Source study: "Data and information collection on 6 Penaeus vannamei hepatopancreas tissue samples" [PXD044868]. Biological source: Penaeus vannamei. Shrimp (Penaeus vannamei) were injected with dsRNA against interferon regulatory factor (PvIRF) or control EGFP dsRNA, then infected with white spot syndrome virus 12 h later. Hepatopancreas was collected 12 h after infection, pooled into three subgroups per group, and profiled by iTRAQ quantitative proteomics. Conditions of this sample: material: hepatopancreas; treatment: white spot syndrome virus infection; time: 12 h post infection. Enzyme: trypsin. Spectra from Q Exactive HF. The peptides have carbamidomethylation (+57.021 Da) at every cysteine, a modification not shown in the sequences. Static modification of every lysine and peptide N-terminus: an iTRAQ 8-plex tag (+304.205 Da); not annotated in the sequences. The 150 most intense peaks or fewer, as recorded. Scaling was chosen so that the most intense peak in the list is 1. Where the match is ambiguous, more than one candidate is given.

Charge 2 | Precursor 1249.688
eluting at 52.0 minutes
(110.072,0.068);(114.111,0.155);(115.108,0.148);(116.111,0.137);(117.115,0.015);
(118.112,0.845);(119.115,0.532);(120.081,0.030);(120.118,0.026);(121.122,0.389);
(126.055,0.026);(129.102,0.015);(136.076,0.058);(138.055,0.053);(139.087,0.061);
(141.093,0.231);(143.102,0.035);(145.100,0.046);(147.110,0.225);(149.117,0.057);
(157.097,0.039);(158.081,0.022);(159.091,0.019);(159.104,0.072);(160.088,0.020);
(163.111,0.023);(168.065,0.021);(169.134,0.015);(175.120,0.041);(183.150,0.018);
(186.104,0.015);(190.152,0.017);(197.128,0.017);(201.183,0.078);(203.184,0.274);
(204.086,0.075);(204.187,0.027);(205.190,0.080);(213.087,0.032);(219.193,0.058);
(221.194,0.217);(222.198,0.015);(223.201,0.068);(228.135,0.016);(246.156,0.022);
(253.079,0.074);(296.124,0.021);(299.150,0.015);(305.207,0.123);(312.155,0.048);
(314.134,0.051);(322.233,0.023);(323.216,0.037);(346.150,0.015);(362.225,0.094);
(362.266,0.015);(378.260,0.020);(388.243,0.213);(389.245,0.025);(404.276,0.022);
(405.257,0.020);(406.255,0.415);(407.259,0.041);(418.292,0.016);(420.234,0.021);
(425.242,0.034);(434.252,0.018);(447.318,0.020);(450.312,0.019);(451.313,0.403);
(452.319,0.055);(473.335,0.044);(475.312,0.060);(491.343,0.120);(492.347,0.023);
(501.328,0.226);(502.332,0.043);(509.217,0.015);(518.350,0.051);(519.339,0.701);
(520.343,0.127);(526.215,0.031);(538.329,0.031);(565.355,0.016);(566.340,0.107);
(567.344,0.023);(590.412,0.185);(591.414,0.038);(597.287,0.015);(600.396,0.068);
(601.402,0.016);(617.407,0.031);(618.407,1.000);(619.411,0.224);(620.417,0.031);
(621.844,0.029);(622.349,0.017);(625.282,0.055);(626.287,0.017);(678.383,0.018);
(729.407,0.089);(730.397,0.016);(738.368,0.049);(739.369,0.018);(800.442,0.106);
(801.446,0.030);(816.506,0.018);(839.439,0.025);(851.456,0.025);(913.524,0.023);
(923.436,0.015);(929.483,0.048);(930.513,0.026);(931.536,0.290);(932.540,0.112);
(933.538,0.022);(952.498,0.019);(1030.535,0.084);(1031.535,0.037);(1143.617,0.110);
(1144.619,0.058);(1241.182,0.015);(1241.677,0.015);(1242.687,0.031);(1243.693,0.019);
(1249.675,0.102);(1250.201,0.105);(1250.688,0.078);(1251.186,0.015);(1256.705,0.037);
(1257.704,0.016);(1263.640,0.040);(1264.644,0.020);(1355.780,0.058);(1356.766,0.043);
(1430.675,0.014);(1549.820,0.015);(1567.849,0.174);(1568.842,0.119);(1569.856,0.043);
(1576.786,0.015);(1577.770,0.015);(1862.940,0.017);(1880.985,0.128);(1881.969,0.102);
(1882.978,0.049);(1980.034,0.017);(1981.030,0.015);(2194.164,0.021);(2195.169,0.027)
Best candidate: TIVPTDPN(+0.98)VILTEAYDK
Estimated confidence: 70%
Observed mass: 2497.361 Da
Peaks accounted for:
| m/z | ion |
|---|---|
| 114.111 | reporter ion |
| 115.108 | reporter ion |
| 116.111 | reporter ion |
| 117.115 | reporter ion |
| 118.112 | reporter ion |
| 119.115 | reporter ion |
| 120.118 | reporter ion |
| 121.122 | reporter ion |
| 136.076 | Imm-Y |
| 169.134 | internal VP-CO |
| 197.128 | internal VP |
| 213.087 | internal DP |
| 296.124 | internal PTD-H2O |
| 312.155 | internal PN(+0.98)V |
| 314.134 | internal PTD |
| 378.260 | a1 |
| 406.255 | b1 |
| 407.259 | b1 isotope |
| 451.313 | y1 |
| 452.319 | y1 isotope |
| 491.343 | a2 |
| 492.347 | a2 isotope |
| 501.328 | b2-H2O |
| 502.332 | b2-H2O isotope |
| 519.339 | b2 |
| 520.343 | b2 isotope |
| 526.215 | internal PTDPN(+0.98) |
| 566.340 | y2 |
| 567.344 | y2 isotope |
| 590.412 | a3 |
| 591.414 | a3 isotope |
| 600.396 | b3-H2O |
| 601.402 | b3-H2O isotope |
| 618.407 | b3 |
| 619.411 | b3 isotope |
| 620.417 | b3 2nd isotope |
| 625.282 | internal PTDPN(+0.98)V |
| 626.287 | internal PTDPN(+0.98)V isotope |
| 678.383 | y9 2+ |
| 729.407 | y3 |
| 800.442 | y4 |
| 801.446 | y4 isotope |
| 816.506 | b5 |
| 913.524 | b6-H2O |
| 929.483 | y5 |
| 931.536 | b6 |
| 932.540 | b6 isotope |
| 933.538 | b6 2nd isotope |
| 1030.535 | y6 |
| 1031.535 | y6 isotope |
| 1143.617 | b8 |
| 1144.619 | b8 isotope |
| 1242.687 | b9 |
| 1243.693 | b9 isotope |
| 1256.705 | y8 |
| 1257.704 | y8 isotope |
| 1355.780 | b10 |
| 1549.820 | y11-H2O |
| 1567.849 | y11 |
| 1568.842 | y11 isotope |
| 1569.856 | y11 2nd isotope |
| 1862.940 | y14-H2O |
| 1880.985 | y14 |
| 1980.034 | y15 |
| 1981.030 | y15 isotope |